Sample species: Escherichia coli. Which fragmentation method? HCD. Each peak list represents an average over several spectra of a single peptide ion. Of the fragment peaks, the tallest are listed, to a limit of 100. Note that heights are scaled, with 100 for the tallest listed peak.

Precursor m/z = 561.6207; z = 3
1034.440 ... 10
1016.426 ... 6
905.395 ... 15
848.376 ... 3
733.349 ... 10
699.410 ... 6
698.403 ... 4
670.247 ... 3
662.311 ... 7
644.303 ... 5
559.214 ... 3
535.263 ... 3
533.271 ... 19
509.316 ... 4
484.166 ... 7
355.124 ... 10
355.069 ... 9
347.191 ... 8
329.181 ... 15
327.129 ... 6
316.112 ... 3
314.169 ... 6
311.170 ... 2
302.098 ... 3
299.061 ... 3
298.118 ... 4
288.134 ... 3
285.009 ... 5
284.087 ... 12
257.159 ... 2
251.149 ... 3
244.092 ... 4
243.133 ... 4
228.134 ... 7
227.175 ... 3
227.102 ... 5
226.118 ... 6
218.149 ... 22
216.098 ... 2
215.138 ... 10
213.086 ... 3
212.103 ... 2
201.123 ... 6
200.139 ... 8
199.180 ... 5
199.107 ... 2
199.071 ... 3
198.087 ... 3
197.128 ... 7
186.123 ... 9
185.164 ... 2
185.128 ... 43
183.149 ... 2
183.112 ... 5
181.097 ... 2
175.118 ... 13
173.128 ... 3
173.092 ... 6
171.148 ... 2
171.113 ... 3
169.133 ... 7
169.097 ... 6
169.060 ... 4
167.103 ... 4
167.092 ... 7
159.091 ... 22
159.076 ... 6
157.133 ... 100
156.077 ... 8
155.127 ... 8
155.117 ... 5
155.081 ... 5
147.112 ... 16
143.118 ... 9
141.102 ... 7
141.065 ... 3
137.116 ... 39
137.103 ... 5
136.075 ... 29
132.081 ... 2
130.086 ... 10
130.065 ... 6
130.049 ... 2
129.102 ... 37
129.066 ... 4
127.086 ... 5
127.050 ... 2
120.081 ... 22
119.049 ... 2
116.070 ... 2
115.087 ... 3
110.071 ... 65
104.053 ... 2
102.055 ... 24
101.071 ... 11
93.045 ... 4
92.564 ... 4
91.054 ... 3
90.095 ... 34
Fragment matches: y1 +K at 147.112 | y2 +A at 218.149 | y3 +E at 347.191 | y4 +W at 533.271 | y5 +E at 662.311 | y6 +A at 733.349 | y7 +D at 848.376 | y8 +G at 905.395 | y9 +E at 1034.440 | b3 +GSA at 216.098 | b4 +L at 329.181 | y1-H2O at 129.102 | y1-NH3 at 130.086 | y2-H2O at 200.139 | y2-NH3 at 201.123 | y5-H2O at 644.303 | y9-H2O at 1016.426 | b2-H2O at 127.050 | b3-H2O at 198.087 | b4-H2O at 311.170 | Imm-E at 102.055 | Imm-W at 159.091
Match: GSALK(+8)ALEGDAEWEAK, very strong
PTMs: a heavy SILAC label on K5
Molecular formula: C67[13C]6H115N17[15N]2O26
Matched intensity: 27%
Stretches of unproven order: G1-A3, K5-L7